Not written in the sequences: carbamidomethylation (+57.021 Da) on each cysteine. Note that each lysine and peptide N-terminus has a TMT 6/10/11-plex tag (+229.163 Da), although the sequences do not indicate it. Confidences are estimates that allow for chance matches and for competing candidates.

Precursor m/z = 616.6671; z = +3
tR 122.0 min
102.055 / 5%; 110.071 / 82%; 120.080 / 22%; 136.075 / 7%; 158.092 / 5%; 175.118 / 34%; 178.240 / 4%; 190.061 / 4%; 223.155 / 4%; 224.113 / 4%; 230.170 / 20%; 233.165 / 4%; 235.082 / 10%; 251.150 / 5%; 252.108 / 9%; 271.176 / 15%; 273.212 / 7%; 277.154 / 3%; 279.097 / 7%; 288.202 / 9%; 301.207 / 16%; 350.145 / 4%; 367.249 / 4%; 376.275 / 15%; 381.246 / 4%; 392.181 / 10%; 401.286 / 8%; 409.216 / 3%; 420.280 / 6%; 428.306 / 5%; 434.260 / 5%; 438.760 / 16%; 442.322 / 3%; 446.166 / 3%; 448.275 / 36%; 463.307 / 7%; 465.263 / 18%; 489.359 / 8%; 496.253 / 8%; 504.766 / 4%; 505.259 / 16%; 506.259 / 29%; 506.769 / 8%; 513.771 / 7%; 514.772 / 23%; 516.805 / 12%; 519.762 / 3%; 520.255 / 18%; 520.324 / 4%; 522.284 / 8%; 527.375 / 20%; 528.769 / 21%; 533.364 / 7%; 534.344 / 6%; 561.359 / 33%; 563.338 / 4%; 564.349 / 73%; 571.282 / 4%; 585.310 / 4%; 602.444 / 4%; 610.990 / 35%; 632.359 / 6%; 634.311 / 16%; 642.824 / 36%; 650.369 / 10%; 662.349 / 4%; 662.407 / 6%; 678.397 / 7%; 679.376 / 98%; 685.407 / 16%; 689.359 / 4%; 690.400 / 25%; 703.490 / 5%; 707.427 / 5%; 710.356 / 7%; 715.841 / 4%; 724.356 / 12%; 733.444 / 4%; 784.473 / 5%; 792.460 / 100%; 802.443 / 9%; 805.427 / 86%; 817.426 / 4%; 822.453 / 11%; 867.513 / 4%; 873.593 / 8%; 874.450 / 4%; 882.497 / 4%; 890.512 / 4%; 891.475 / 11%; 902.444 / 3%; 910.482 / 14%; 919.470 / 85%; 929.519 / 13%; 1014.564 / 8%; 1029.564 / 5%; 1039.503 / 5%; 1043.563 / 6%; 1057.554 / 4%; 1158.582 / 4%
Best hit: AFLEDNHLDYIIR (99%)
Mods: only the fixed ones
Monoisotopic mass: 1846.9780 Da
Backbone bonds with an ion: 12 of 12
Protein match: Serine/threonine-protein phosphatase (PPP5C, A0ABI8A694)
Measured neutral mass: 1846.979 Da
Residues whose order the peaks leave open: none
Fragment matches: 102.06 Imm-E | 110.07 Imm-H | 120.08 Imm-F | 136.08 Imm-Y | 158.09 y1-NH3 | 175.12 y1 | 223.16 int HL-CO | 224.11 int NH-CO | 230.17 intact tag | 251.15 int HL | 252.11 int NH | 271.18 y2-NH3 | 273.21 a1 | 277.15 int YI | 279.10 int DY | 288.20 y2 | 301.21 b1 | 392.18 int LDY | 401.29 y3 | 420.28 a2 | 448.28 b2 | 465.26 y7²⁺ | 513.77 y8-NH3²⁺ | 519.76 b7-H2O²⁺ | 520.26 b7-NH3²⁺ | 522.28 y8²⁺ | 528.77 b7²⁺ | 533.36 a3 | 561.36 b3 | 564.35 y4 | 571.28 y9-NH3²⁺ | 585.31 b8²⁺ | 610.99 precursor-NH3³⁺ | 634.31 b9-NH3²⁺ | 642.82 b9²⁺ | 662.35 y5-NH3 | 662.41 a4 | 679.38 y5 | 690.40 b4 | 715.84 b10-NH3²⁺ | 724.36 b10²⁺ | 792.46 y6 | 805.43 b5 | 891.48 a6 | 902.44 b6-NH3 | 919.47 b6 | 929.52 y7 | 1039.50 b7-NH3 | 1043.56 y8 | 1158.58 y9

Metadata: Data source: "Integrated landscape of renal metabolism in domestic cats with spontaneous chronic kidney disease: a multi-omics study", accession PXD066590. Species: Felis catus. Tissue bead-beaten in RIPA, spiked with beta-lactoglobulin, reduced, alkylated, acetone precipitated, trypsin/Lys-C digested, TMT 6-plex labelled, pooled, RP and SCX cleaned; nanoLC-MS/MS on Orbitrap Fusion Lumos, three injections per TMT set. Sample conditions: material: kidney medulla. Digestion was done with trypsin. Mass spectrometer: Orbitrap Fusion Lumos.